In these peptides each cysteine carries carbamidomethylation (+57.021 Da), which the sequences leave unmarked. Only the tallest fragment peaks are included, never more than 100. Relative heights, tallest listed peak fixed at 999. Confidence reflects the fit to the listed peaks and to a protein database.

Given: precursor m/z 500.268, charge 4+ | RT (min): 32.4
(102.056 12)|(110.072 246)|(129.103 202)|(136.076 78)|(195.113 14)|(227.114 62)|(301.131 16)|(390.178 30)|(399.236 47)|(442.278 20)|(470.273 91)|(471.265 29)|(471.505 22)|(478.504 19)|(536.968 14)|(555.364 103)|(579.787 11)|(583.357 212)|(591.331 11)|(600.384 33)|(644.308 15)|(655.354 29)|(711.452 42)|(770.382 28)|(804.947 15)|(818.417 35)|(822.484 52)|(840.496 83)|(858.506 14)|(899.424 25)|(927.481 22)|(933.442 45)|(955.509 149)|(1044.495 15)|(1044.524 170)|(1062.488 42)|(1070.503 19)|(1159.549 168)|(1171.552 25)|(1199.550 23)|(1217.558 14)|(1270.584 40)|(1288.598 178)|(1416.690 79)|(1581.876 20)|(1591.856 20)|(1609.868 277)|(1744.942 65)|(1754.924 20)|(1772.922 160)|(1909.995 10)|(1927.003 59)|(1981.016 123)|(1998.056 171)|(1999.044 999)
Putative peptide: RLEALKENGGARLAEYHA, probability 90%
Share of listed intensity explained: 34%
Backbone bonds with an ion: 8 of 17
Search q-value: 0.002
Taxon: Homo sapiens
Measured neutral mass: 1997.043 Da
Residues whose order the peaks leave open: R1-E3, G9-E15, H17-A18
Peak assignments: 102.056 -> imm(E) | 110.072 -> imm(H) | 136.076 -> imm(Y) | 227.114 -> y2 | 390.178 -> y3 | 399.236 -> b3 | 442.278 -> a4 | 470.273 -> b4 | 536.968 -> b15+++ | 555.364 -> a5 | 579.787 -> y11++ | 583.357 -> b5 | 644.308 -> y12++ | 711.452 -> b6 | 804.947 -> b15++ | 822.484 -> b7-H2O | 840.496 -> b7 | 1044.524 -> y10 | 1270.584 -> y12-NH3 | 1591.856 -> b15-NH3 | 1754.924 -> b16-NH3 | 1998.056 -> precursor

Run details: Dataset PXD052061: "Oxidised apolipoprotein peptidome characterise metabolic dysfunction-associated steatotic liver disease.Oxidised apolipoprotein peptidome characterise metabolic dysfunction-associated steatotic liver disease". Derived from Homo sapiens. Sample details: material: serum. Proteolytic digestion was not part of the sample preparation. The mass spectrometer was Q Exactive.